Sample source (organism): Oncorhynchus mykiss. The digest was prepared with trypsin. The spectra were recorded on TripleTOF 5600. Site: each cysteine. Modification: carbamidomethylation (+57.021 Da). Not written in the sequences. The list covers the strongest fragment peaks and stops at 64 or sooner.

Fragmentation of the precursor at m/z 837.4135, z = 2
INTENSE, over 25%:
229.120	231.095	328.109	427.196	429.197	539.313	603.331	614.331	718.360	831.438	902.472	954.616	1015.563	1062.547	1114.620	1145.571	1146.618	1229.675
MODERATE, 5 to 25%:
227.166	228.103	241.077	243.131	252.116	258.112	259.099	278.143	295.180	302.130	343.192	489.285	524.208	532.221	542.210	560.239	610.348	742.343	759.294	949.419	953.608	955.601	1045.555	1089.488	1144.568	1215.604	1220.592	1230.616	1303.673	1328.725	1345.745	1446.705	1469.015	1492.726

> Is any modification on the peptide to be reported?
No.

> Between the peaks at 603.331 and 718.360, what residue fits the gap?
The interval measures 115.029 and matches aspartate (D), residue mass 115.027.

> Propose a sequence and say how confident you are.
EESVDVLAIDNTNVR
Match confidence: strong

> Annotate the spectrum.
231.095 (a2); 259.099 (b2); 328.109 (b3-H2O); 489.285 (y4); 542.210 (b5-H2O); 603.331 (y5); 718.360 (y6); 831.438 (y7); 902.472 (y8); 1015.563 (y9); 1114.620 (y10); 1229.675 (y11); 1328.725 (y12)

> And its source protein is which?
Methylmalonyl-CoA mutase, mitochondrial (mmut, A0A060X6I9), residues 508 to 522.

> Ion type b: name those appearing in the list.
b2.

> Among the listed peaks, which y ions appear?
y4, y5, y6, y7, y8, y9, y10, y11 and y12.